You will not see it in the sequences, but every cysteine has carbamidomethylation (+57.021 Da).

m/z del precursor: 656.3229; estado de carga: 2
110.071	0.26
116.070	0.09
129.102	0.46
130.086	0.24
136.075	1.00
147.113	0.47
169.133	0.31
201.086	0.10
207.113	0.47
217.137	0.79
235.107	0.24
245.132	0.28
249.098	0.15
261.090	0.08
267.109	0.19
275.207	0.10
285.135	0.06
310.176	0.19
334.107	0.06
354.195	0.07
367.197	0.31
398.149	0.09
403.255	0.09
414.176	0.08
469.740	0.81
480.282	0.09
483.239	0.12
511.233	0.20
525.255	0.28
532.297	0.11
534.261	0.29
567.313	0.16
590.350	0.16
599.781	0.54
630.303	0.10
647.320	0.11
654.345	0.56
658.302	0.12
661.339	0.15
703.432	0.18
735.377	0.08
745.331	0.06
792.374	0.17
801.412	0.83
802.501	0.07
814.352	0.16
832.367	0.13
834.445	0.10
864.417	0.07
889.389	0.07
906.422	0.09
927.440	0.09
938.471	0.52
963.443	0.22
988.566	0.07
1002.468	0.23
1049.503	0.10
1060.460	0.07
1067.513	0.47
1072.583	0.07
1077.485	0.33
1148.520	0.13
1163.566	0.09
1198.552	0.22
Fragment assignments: {"136.075": "Imm-Y", "801.412": "y7", "469.740": "y8++", "217.137": "a2", "654.345": "y6", "599.781": "y10++", "938.471": "y8", "207.113": "FS-CO internal", "147.113": "y1", "1067.513": "y9", "129.102": "y1-H2O", "367.197": "y3", "534.261": "y9++", "245.132": "b2", "525.255": "y9-H2O++", "110.071": "Imm-H", "235.107": "FS internal", "130.086": "y1-NH3", "1002.468": "b9", "1198.552": "y10", "511.233": "b4", "267.109": "EH internal", "310.176": "y2", "814.352": "b7-H2O", "567.313": "y5", "249.098": "EH-H2O internal", "832.367": "b7", "483.239": "a4", "658.302": "b5", "647.320": "parent-H2O++", "1049.503": "y9-H2O", "630.303": "a5", "398.149": "MEH internal", "480.282": "y4", "927.440": "b8-H2O", "414.176": "EHF internal", "261.090": "ME internal", "285.135": "HF internal", "745.331": "b6"}
What it could be:
  IMEHFSSIGYK (high)
Theoretical neutral mass: 1310.6329 Da
Measured neutral mass: 1310.631 Da

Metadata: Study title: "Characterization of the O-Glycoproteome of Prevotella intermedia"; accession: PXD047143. The sample was obtained from Prevotella intermedia ATCC 25611 = DSM 20706. The sample: strain: ATCC 25611. Protease used: trypsin. Data acquired on Orbitrap Fusion Lumos.